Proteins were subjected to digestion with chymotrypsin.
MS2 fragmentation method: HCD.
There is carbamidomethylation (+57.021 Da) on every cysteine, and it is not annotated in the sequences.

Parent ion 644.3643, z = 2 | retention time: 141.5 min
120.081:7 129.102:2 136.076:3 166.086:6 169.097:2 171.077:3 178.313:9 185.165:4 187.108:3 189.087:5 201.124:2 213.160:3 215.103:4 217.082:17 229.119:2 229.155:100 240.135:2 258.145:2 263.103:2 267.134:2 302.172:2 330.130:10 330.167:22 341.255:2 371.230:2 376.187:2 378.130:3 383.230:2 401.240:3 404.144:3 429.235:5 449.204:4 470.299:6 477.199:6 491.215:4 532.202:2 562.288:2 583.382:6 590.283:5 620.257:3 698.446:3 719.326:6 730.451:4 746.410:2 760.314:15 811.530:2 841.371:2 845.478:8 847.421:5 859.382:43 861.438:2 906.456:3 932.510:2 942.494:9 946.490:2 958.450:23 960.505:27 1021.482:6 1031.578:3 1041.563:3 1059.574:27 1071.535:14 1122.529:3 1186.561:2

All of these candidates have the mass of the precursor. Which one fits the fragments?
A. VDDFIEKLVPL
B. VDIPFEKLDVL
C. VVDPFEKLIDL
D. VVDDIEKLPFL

A; VDDFIEKLVPL. Compare the matched b and y ions: 11 for A, 1 for B, 0 for C and 0 for D.

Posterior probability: 99%
Identified fragments:
120.081 → imm. F
185.165 → internal LV-CO
187.108 → a2
213.160 → internal LV
215.103 → b2
229.155 → y2
240.135 → internal EK-H2O
258.145 → internal EK
263.103 → internal DF
330.130 → b3
341.255 → internal KLV
371.230 → internal IEK
376.187 → internal DFI
378.130 → internal DDF
449.204 → a4
470.299 → internal EKLV
477.199 → b4
491.215 → internal DDFI
562.288 → a5
590.283 → b5
698.446 → y6
719.326 → b6
811.530 → y7
847.421 → b7
932.510 → a8
942.494 → b8-H2O
960.505 → b8
1031.578 → a9
1041.563 → b9-H2O
1059.574 → b9